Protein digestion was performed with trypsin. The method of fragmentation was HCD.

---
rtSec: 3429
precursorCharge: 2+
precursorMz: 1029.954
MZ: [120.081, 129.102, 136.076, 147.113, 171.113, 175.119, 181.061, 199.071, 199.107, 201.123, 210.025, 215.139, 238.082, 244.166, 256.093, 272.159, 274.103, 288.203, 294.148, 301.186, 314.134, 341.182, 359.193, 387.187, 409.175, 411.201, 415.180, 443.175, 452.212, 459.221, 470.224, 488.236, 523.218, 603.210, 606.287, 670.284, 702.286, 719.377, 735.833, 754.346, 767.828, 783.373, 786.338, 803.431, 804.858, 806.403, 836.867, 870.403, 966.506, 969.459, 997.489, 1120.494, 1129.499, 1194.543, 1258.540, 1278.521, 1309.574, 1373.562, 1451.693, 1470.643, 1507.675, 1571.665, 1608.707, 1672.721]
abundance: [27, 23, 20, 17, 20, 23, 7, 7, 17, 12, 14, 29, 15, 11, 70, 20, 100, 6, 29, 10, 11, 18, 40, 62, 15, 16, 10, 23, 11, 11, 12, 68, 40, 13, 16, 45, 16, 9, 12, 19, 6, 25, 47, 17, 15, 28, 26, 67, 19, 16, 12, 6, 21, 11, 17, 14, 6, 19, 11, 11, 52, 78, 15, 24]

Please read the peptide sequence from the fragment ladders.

The precursor's neutral mass is 2057.893 Da, given m/z 1029.954 and charge 2+.

y ladder, read from the C-terminal end, beginning with water plus a proton (19.018):
y1 147.113: +128.095 = K
y2 294.148: +147.035 = M(+15.99)
y3 409.175: +115.027 = D
y4 523.218: +114.043 = N
y5 670.284: +147.066 = F
y6 783.373: +113.089 = L/I
y7 870.403: +87.030 = S
y8 969.459: +99.056 = V
y9 1129.499: +160.040 = C(+57.02)
y10 1258.540: +129.041 = E
y11 1373.562: +115.022 = D
y13 1571.665: +198.103 = tentatively P + T, order unknown
y14 1672.721: +101.056 = T
From the last y ion up to MH+: 386.18 = a gap (residues unknown)

Here is the b series, read from the N-terminus and starting from a proton (1.007):
b? 274.103: +273.096 = tentatively C(+57.02) + L/I, or S + W, order unknown
b? 387.187: +113.084 = L/I
b? 488.236: +101.049 = T

Putting the steps together: (273.096 Da)LT(198.103 Da)DEC[Carbamidomethyl]VSLFNDM[Oxidation]K. This is not a full sequence. Mass does not tell L from I, so L stands for either.

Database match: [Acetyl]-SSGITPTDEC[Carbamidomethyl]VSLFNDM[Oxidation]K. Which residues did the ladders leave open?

[Acetyl]-SSG accounts for the 273.096 gap (calc. 273.096).
PT accounts for the 198.103 gap (calc. 198.100).
Whole peptide: calculated 2057.892 Da, measured 2057.893.

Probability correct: 99%
Assigned peaks:
ion	m/z
y1	147.113
y2	294.148
y3	409.175
y4	523.218
y5	670.284
y6	783.373
y7	870.403
y8	969.459
y9	1129.499
y10	1258.540
y11	1373.562
y13	1571.665
y13 2+	786.338
y14	1672.721
y14 2+	836.867
b3	274.103
b4	387.187
b5	488.236
y1-H2O	129.102
y4-CH4SO	459.221
y5-CH4SO	606.287
y7-CH4SO	806.403
y10-CH4SO	1194.543
y11-CH4SO	1309.574
y13-CH4SO	1507.675
y14-CH4SO 2+	804.858
b2-H2O	199.071
b3-H2O	256.093
b5-H2O	470.224
a4	359.193
internal GI	171.113
internal TP	199.107
internal SL	201.123
internal IT	215.139
internal GIT	272.159
internal PTD	314.134
internal TPTD	415.180
internal PTDE	443.175
internal PTDEC[Carbamidomethyl]	603.210
imm. F	120.081